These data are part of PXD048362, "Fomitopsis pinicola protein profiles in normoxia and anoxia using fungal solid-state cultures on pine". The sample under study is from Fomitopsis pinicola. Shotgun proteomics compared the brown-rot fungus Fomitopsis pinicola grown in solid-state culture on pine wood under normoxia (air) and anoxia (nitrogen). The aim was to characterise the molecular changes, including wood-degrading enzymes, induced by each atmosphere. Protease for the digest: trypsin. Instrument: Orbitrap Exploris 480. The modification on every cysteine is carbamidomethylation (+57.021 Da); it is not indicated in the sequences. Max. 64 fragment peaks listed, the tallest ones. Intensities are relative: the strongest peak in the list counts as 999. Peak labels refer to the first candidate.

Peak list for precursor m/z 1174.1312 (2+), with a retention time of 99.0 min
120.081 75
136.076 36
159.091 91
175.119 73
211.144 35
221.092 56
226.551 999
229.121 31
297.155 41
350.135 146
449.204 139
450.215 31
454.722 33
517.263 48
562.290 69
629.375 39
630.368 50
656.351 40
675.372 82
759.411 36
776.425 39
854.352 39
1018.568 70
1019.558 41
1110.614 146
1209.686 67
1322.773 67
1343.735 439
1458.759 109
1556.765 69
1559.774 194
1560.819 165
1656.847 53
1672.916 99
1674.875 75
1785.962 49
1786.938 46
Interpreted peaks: y1+ (175.119), y5+ (629.375), y8+ (1018.568), y11+ (1343.735), b2+ (221.092), b3+ (350.135), b4+ (449.204), b5+ (562.290), b6+ (675.372), y6-NH3+ (759.411), F immonium (120.081), Y immonium (136.076)
Candidates:
1. GYEVLLLTDPLDEIFVQNLR - very high
Molecular formula: C108H171N25O33; Monoisotopic mass: 2346.2471 Da; Mass error: +0.3 ppm; Explained intensity: 32%; Cleavages seen: 9 of 19; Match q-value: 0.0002; Order taken from the database: G1-Y2, L7-D9, P10-D12, E13-F15, V16-L19